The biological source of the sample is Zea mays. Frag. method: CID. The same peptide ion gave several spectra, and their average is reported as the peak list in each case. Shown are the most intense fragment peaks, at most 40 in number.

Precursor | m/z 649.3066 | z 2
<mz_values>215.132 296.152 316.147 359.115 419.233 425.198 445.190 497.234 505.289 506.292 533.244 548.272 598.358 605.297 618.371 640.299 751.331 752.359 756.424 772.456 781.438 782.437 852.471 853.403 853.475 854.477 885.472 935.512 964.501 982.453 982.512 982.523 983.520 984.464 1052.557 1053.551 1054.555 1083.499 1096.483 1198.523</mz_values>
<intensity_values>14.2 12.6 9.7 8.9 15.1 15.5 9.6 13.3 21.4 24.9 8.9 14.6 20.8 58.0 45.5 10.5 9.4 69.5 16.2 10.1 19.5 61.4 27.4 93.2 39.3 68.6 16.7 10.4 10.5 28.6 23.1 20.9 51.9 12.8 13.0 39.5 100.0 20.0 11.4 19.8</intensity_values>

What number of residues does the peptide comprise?
11 residues long.

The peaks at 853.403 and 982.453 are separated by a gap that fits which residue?
The spacing of 129.050 matches glutamate (E), whose residue mass is 129.043.

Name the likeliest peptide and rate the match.
VDTETFGEFPR (0.99)

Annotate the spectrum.
b3 at 316.15, y3 at 419.23, b4 at 445.19, y9-H2O++ at 533.24, y4 at 548.27, y5 at 605.30, precursor-H2O++ at 640.30, y6 at 752.36, y7 at 853.40, y8 at 982.45, y9 at 1083.50, y10 at 1198.52

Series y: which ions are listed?
y3, y4, y5, y6, y7, y8, y9 and y10.

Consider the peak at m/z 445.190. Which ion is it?
Peak at m/z 445.190, assigned b4: the first 4 residues (VDTE), charge 1+.